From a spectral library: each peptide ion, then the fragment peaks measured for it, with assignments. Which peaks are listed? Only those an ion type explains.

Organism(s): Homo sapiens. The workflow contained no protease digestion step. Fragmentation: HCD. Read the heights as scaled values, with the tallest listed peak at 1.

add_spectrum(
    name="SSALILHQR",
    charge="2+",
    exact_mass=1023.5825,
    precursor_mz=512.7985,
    mass=np.array([110.071,147.076,157.061,175.071,175.119,228.099,246.107,303.179,331.199,359.195,440.238,472.284,504.275,553.319,666.403,779.489,850.534]),
    RelativeIntensity=np.array([0.209,0.110,0.110,0.175,0.281,0.513,0.486,0.151,0.119,0.245,0.426,0.187,0.106,1.000,0.938,0.240,0.222]),
    assignment=["H immonium","a2","b2-H2O","b2","y1","b3-H2O","b3","y2","a4","b4","y3","b5","prec-NH3++","y4","y5","y6","y7"]
)
Reliability: confident, 99%

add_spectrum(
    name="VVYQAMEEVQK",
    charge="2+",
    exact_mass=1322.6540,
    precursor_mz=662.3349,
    mass=np.array([129.102,136.076,147.112,171.150,199.145,228.134,257.162,258.146,275.170,292.130,363.164,503.280,554.754,632.316,763.367,834.403,945.446,962.460,1125.527]),
    RelativeIntensity=np.array([0.171,0.631,0.127,0.762,0.521,0.098,0.122,0.114,0.151,0.418,0.112,0.166,0.112,0.109,0.286,1.000,0.395,0.276,0.582]),
    assignment=["y1-H2O","Y immonium","y1","a2","b2","int. VQ","y2-H2O","y2-NH3","y2","int. YQ","int. YQA","y4","y9-NH3++","y5","y6","y7","y8-NH3","y8","y9"]
)
Reliability: confident, 99%

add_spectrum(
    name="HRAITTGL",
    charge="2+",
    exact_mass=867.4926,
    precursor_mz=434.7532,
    mass=np.array([110.071,132.102,171.113,189.124,277.141,281.166,290.172,294.167,331.690,360.203,365.205,369.209,450.293,478.289,551.342,561.323,579.336,652.392,662.370,680.384,709.407,719.392,737.407]),
    RelativeIntensity=np.array([0.864,0.819,0.141,1.000,0.270,0.325,0.492,0.296,0.339,0.432,0.205,0.285,0.314,0.580,0.201,0.565,0.280,0.316,0.328,0.349,0.164,0.151,0.727]),
    assignment=["H immonium","y1","y2-H2O","y2","b2-NH3","b5-H2O++","y3","b2","b6-H2O++","b7-H2O++","b3","b7++","a4","b4","a5","b5-H2O","b5","a6","b6-H2O","b6","a7","b7-H2O","b7"]
)
Reliability: confident, 99%

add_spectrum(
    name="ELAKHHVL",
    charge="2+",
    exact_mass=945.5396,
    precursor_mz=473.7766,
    mass=np.array([110.072,200.140,209.139,215.139,231.171,237.134,243.134,275.125,349.692,352.714,358.700,368.231,374.193,399.224,408.232,409.252,464.771,502.288,505.289,561.316,579.333,633.374,688.392,698.376,704.423,716.389]),
    RelativeIntensity=np.array([0.886,0.103,0.142,1.000,0.260,0.170,0.180,0.231,0.291,0.156,0.862,0.338,0.113,0.475,0.490,0.094,0.625,0.159,0.219,0.272,0.718,0.109,0.187,0.291,0.321,0.631]),
    assignment=["H immonium","int. AK","int. HV-CO","a2","y2","int. HV","b2","int. HH","b6-H2O++","y6++","b6++","y3","int. HHV","b7-H2O++","b7++","y7++","prec-H2O++","int. KHHV","y4","b5-H2O","b5","y5","a6","b6-H2O","y6","b6"]
)
Reliability: confident, 99%

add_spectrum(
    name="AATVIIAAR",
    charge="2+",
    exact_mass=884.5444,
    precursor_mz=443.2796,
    mass=np.array([115.087,143.082,158.092,173.092,173.129,175.119,183.113,199.181,201.124,226.120,227.176,229.129,244.129,246.156,300.167,314.207,315.203,317.193,325.188,343.199,363.238,398.756,413.251,430.278,438.273,543.361,642.430,743.477,814.518]),
    RelativeIntensity=np.array([0.120,0.108,0.027,0.022,0.227,0.161,0.060,0.033,0.108,0.195,0.031,0.026,0.137,0.031,0.049,0.033,0.027,0.187,0.130,0.037,0.020,0.042,0.025,0.489,0.021,1.000,0.303,0.251,0.024]),
    assignment=["a2","b2","y1-NH3","int. AT","int. TV-CO","y1","int. TV-H2O","int. II-CO","int. TV","b3-H2O","int. II","y2-NH3","b3","y2","y3-NH3","int. TVI","a4","y3","b4-H2O","b4","y7-H2O++","y8-H2O++","y4-NH3","y4","b5-H2O","y5","y6","y7","y8"]
)
Reliability: confident, 99%

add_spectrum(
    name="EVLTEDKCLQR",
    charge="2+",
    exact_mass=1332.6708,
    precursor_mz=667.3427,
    mass=np.array([175.119,197.130,201.124,211.108,215.139,229.118,342.204,425.242,496.747,519.273,544.280,553.291,602.818,647.372,658.336,762.393,873.427,891.438,992.486,1105.571]),
    RelativeIntensity=np.array([0.228,0.063,0.687,0.127,0.100,0.483,0.091,0.065,0.325,0.185,0.076,0.680,0.102,0.274,0.682,0.342,0.083,0.552,1.000,0.659]),
    assignment=["y1","int. LT-H2O","a2","b2-H2O","int. LT","b2","b3","b4-H2O","y8++","y4","y9-H2O++","y9++","y10++","y5","prec-H2O++","y6","y7-H2O","y7","y8","y9"]
)
Reliability: confident, 99%